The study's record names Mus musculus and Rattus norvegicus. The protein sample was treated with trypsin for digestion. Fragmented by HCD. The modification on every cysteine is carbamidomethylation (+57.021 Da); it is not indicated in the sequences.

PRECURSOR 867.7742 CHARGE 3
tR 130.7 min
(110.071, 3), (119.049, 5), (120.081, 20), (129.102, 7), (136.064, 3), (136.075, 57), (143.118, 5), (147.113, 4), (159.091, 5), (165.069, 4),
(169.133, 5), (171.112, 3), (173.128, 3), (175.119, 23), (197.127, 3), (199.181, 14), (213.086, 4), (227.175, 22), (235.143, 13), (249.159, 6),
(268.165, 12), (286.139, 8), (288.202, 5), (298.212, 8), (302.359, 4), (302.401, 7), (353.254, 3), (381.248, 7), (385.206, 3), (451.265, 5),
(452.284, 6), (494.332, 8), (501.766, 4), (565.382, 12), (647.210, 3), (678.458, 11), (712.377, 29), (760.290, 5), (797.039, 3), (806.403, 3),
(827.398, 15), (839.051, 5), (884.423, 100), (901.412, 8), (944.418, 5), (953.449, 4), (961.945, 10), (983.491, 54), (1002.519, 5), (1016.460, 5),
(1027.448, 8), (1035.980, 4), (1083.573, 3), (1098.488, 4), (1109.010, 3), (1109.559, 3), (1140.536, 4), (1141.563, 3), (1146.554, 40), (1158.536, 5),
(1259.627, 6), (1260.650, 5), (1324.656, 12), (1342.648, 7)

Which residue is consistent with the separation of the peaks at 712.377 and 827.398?
Gap of 115.021 observed, consistent with residue mass 115.027 for aspartate (D).

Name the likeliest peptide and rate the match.
#1 LLAPVALTCGSDGSLYVGDFNYIR | 0.99

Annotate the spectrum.
120.081 [imm. F], 136.075 [imm. Y], 143.118 [internal-VA-CO], 169.133 [internal-PV-CO], 171.112 [internal-VA], 175.119 [y1], 197.127 [internal-PV], 199.181 [a2], 227.175 [b2], 268.165 [internal-APV], 288.202 [y2], 298.212 [b3], 381.248 [internal-LAPV], 451.265 [y3], 494.332 [b5], 678.458 [b7], 712.377 [y5], 827.398 [y6], 884.423 [y7], 983.491 [y8], 1083.573 [b11], 1146.554 [y9], 1259.627 [y10], 1260.650 [y10 M+1], 1324.656 [b14-H2O]